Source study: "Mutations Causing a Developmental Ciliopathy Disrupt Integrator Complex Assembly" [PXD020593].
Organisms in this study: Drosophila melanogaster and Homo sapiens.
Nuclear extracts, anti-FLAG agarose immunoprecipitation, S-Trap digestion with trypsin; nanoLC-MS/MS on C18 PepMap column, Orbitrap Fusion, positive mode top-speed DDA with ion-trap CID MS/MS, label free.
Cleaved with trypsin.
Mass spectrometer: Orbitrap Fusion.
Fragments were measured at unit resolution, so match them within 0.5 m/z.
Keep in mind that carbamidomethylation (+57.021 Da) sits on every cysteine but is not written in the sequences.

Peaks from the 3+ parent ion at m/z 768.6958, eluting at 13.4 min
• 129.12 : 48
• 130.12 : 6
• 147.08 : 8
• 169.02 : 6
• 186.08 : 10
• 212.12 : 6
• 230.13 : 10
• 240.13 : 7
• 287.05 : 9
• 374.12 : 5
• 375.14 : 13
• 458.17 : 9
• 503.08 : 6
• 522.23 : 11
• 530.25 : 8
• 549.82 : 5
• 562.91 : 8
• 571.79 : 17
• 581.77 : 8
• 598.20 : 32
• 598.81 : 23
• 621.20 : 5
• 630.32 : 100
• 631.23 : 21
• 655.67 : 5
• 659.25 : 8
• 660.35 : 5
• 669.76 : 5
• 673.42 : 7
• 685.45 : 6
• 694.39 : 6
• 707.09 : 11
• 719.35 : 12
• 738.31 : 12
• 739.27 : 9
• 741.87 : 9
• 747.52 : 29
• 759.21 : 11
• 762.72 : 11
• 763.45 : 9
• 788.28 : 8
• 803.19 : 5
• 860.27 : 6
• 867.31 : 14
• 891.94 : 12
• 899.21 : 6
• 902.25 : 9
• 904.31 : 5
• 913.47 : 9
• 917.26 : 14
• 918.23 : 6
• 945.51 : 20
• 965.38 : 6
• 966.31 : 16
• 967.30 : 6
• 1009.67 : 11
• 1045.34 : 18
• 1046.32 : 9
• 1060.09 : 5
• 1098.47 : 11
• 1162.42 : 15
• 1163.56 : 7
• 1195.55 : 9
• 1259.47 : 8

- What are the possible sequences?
  1) ANTKDEEEKPPVVETDM[Oxidation]PMK, confident, 98%

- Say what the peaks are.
  - y11²⁺, 630.32
- y1-H2O, 129.12
- y16²⁺, 945.51
- b9, 1045.34
- b10²⁺, 571.79
- y8, 966.31
- y10, 1162.42
- b8, 917.26
- y7, 867.31
- y3, 375.14
- b16²⁺, 891.94
- b13²⁺, 719.35
- y6, 738.31
- y4, 522.23
- y17²⁺, 1009.67
- y13²⁺, 759.21
- precursor-H2O³⁺, 762.72
- y18³⁺, 707.09
- b2, 186.08
- b9+i, 1046.32
- b3, 287.05
- b5, 530.25
- b6, 659.25
- y10²⁺, 581.77
- b10-H2O²⁺, 562.91
- y1, 147.08
- b7, 788.28
- y11, 1259.47
- y17³⁺, 673.42
- y10+i, 1163.56
- b2-NH3, 169.02
- y12²⁺, 694.39
- y8+i, 967.30
- b17²⁺, 965.38
- y12-H2O²⁺, 685.45
- b8+i, 918.23
- y18²⁺, 1060.09
- y11-H2O²⁺, 621.20
- b12²⁺, 669.76

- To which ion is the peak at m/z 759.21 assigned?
  m/z 759.21 is y13²⁺: the last 13 residues (EKPPVVETDMPMK), charge 2+.

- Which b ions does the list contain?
  b2, b3, b5, b6, b7, b8, b9, b10, b12, b13, b16 and b17.